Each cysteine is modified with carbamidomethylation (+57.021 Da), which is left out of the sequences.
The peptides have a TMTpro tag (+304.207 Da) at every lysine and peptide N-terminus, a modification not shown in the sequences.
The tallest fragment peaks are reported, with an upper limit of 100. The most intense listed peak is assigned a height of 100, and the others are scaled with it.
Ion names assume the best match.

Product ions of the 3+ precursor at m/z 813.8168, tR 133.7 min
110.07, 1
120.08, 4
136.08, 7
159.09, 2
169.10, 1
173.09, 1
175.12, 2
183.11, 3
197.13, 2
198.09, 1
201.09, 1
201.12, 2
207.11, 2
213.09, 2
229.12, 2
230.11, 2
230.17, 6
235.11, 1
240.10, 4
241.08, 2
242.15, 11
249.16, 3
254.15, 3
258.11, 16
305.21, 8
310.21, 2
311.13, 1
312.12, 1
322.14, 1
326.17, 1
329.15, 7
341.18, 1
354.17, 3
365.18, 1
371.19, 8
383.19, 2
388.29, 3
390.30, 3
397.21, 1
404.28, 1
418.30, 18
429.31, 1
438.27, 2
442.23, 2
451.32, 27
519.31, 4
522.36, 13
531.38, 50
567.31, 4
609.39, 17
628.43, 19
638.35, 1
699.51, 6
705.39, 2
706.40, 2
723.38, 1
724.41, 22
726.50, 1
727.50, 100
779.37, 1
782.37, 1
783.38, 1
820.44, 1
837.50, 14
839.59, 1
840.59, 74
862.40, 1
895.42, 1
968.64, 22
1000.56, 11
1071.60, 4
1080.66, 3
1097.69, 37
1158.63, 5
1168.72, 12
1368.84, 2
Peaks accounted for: 451.32 (y1 +K), 522.36 (y2 +A), 609.39 (y3 +S), 724.41 (y4 +D), 837.50 (y5 +L), 1000.56 (y6 +Y), 1071.60 (y7 +A), 1158.63 (y8 +S), 418.30 (b1 +L), 531.38 (b2 +L), 628.43 (b3 +P), 727.50 (b4 +V), 840.59 (b5 +L), 968.64 (b6 +Q), 1097.69 (b7 +E), 1168.72 (b8 +A), 1368.84 (b10 +LS), 706.40 (y4-H2O), 1080.66 (b7-NH3), 390.30 (a1), 699.51 (a4), 173.09 (int. EA-CO), 183.11 (int. LS-H2O), 197.13 (int. PV), 201.09 (int. EA), 201.12 (int. LS), 207.11 (int. AY-CO), 229.12 (int. LD), 230.11 (int. QE-CO), 235.11 (int. AY), 240.10 (int. QE-H2O), 242.15 (int. LQ), 258.11 (int. QE), 310.21 (int. LPV), 311.13 (int. QEA-H2O), 322.14 (int. SAY), 329.15 (int. QEA), 371.19 (int. LQE), 438.27 (int. PVLQ), 442.23 (int. LQEA), 567.31 (int. PVLQE), 638.35 (int. PVLQEA), 136.08 (imm(Y)), 305.21 (cleaved tag)
Candidate peptides:
#1 LLPVLQEALSAYLDSAK (prob. 99%)
Formula: C100[13C]14H189N21[15N]4O32
Theoretical neutral mass: 2438.4282 Da
Mass error: +0.2 ppm
Intensity explained: 90%
From protein: Exopolyphosphatase PRUNE1 (Prune1, Q8BIW1)
Location: 351-367
Precursor neutral mass: 2438.429 Da

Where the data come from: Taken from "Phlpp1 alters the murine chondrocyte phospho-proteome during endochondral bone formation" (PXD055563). Taxonomy: Mus musculus. Recorded for this sample: material: chondrocytes; extract: total protein (unenriched); fraction: 05. Proteolysis was carried out with trypsin. The instrument used was Orbitrap Fusion Lumos.